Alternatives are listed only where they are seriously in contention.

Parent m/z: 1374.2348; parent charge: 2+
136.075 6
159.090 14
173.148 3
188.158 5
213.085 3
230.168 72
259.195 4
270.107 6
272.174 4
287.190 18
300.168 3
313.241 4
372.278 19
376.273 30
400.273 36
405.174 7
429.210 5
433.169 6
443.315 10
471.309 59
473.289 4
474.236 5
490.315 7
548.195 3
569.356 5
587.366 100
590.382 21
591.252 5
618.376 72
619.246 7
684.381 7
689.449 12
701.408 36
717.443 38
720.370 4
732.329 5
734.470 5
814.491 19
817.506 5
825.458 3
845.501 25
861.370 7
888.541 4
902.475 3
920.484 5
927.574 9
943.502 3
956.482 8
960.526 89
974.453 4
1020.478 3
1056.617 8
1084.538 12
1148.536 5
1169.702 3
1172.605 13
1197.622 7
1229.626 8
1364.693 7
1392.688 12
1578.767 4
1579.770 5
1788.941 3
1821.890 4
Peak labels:
376.273  y1 +K(+229.16)
490.315  y2 +N
587.366  y3 +P
701.408  y4 +N
814.491  y5 +L
927.574  y6 +I
1056.617  y7 +E
1169.702  y8 +I
287.190  b1 +(+229.16)-G
400.273  b2 +L
471.309  b3 +A
618.376  b4 +F
717.443  b5 +V
845.501  b6 +Q
960.526  b7 +D
1172.605  b9 +PD
1229.626  b10 +G
1392.688  b11 +Y
1578.767  b12 +W
473.289  y2-NH3
569.356  y3-H2O
684.381  y4-NH3
943.502  b7-NH3
259.195  a1
372.278  a2
443.315  a3
590.382  a4
689.449  a5
817.506  a6
1364.693  a11
213.085  int(DP)
270.107  int(PDG)
272.174  int(WI-CO)
300.168  int(WI)
429.210  int(WIE)
433.169  int(PDGY)
619.246  int(PDGYW)
732.329  int(PDGYWI)
136.075  immonium Y
159.090  immonium W
230.168  tag ion
1579.770  b12 iso1
Likeliest peptide: (+229.16)-GLAFVQDPDGYWIEILNPNK(+229.16)
P(correct): 99%
Calculated monoisotopic mass: 2746.4736 Da
Matched intensity: 88%
Cleavages seen: 18 of 19
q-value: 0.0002
Neutral mass: 2746.455 Da

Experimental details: They suggest casein labelled with tandem mass tags (TMT) and measured in four runs, possibly as a method or standard test. The peptides result from digestion with trypsin. The peptide ions were fragmented by HCD.